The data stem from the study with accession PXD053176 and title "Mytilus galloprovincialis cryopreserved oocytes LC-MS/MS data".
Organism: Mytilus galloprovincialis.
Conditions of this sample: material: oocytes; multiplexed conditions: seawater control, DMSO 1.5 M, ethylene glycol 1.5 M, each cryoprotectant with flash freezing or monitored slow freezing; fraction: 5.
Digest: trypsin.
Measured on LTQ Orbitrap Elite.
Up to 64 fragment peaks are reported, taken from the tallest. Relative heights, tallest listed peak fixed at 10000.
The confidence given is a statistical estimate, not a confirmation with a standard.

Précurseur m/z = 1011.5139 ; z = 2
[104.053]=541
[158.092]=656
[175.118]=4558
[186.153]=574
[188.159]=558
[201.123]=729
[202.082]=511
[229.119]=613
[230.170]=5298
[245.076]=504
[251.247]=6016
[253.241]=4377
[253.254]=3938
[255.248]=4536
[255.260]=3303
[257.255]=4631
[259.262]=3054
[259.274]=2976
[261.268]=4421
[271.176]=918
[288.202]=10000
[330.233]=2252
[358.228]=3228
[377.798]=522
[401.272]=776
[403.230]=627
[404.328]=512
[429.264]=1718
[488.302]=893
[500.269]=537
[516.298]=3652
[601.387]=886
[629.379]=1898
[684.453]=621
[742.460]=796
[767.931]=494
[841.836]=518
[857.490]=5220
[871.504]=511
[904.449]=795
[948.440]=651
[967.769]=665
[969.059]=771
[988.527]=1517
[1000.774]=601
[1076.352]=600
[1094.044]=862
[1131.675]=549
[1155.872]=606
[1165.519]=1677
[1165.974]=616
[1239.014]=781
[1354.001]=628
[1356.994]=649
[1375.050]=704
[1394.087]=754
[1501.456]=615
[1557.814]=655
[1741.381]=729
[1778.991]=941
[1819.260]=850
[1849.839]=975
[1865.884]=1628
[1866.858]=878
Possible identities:
#1 (tmt)-QASILDMMNSAVEDLR (0.50)
#2 (tmt)-QASILDMMNSAVEDIR (0.50)
Observed mass: 2021.013 Da
Ions assigned under the best match: 175.118 [y1]; 288.202 [y2]; 403.230 [y3]; 1165.519 [y10]; 358.228 [b1]; 429.264 [b2]; 516.298 [b3]; 629.379 [b4]; 742.460 [b5]; 857.490 [b6]; 988.527 [b7]; 158.092 [y1-NH3]; 271.176 [y2-NH3]; 330.233 [a1]; 401.272 [a2]; 488.302 [a3]; 601.387 [a4]; 104.053 [Imm-M]; 230.170 [tag ion]